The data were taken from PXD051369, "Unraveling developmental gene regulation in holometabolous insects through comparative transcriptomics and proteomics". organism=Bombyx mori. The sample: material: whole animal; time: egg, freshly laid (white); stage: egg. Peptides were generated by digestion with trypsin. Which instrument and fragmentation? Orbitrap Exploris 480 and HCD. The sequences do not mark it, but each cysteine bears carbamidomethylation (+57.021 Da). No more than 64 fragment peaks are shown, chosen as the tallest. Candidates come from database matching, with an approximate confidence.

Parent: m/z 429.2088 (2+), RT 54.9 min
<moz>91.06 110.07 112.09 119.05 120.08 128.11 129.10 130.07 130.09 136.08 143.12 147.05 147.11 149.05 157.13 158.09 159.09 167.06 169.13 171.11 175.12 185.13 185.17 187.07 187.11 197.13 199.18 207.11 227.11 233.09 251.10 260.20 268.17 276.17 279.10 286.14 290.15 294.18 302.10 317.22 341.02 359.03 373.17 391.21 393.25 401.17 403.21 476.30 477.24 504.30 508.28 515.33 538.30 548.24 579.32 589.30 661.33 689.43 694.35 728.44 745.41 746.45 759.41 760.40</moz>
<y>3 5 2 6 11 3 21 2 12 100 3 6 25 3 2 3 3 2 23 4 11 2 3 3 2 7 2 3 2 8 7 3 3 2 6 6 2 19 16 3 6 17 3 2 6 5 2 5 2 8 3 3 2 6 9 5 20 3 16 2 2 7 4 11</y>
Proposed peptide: YDADVFK, 99%
Mods: none | Error: +7.4 ppm | Intensity explained: 54% | Backbone bonds with an ion: 6 of 6 | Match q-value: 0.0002 | Organism: Bombyx mori | Order not fixed by the main ion series: none
What each peak is: 120.08: imm F, 129.10: y1-H2O, 130.09: y1-NH3, 136.08: imm Y, 147.11: y1, 187.07: internal DA, 251.10: a2, 276.17: y2-H2O, 279.10: b2, 286.14: internal ADV, 294.18: y2, 302.10: internal DAD, 393.25: y3, 401.17: internal DADV, 508.28: y4, 579.32: y5, 694.35: y6